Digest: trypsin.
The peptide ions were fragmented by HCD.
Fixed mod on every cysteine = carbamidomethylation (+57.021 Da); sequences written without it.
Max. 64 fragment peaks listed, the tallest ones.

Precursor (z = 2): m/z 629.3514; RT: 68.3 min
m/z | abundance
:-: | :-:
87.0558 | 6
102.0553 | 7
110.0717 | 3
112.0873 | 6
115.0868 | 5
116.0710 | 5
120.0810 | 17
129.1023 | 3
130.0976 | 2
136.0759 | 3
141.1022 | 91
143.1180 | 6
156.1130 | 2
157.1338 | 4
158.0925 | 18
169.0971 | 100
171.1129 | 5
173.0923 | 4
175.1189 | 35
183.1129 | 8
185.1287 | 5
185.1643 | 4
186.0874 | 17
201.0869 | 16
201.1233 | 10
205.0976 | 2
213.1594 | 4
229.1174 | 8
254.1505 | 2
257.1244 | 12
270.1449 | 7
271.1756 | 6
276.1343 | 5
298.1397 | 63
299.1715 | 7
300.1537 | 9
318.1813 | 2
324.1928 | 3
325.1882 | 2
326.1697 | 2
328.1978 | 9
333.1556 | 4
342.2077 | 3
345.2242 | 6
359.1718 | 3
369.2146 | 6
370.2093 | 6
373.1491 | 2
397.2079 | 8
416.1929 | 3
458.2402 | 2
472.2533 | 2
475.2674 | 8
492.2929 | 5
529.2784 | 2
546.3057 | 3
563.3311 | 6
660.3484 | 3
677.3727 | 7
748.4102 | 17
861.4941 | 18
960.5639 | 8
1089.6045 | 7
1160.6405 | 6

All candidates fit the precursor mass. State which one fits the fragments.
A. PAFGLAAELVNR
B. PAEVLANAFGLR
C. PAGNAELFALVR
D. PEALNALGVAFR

PAEVLANAFGLR, listed as B. Matched b and y ions by option: 4 for A, 13 for B, 4 for C and 5 for D.

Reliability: 0.99
Peak identities: [(87.0558, "imm N"), (102.0553, "imm E"), (112.0873, "imm R-NH3"), (120.0810, "imm F"), (141.1022, "a2"), (143.1180, "int. GL-CO"), (157.1338, "int. LA-CO"), (158.0925, "y1-NH3"), (169.0971, "b2"), (171.1129, "int. GL"), (173.0923, "int. AE-CO"), (175.1189, "y1"), (185.1287, "int. LA"), (185.1643, "int. VL-CO"), (186.0874, "int. AN"), (201.0869, "int. AE"), (201.1233, "int. EV-CO"), (205.0976, "int. FG"), (213.1594, "int. VL"), (229.1174, "int. EV"), (257.1244, "int. ANA"), (270.1449, "a3"), (271.1756, "y2-NH3"), (276.1343, "int. AFG"), (298.1397, "b3"), (299.1715, "int. LAN"), (300.1537, "int. AEV"), (318.1813, "int. FGL"), (328.1978, "y3-NH3"), (333.1556, "int. NAF"), (345.2242, "y3"), (369.2146, "a4"), (370.2093, "int. LANA"), (397.2079, "b4"), (475.2674, "y4-NH3"), (492.2929, "y4"), (546.3057, "y5-NH3"), (563.3311, "y5"), (660.3484, "y6-NH3"), (677.3727, "y6"), (748.4102, "y7"), (861.4941, "y8"), (960.5639, "y9"), (1089.6045, "y10"), (1160.6405, "y11")]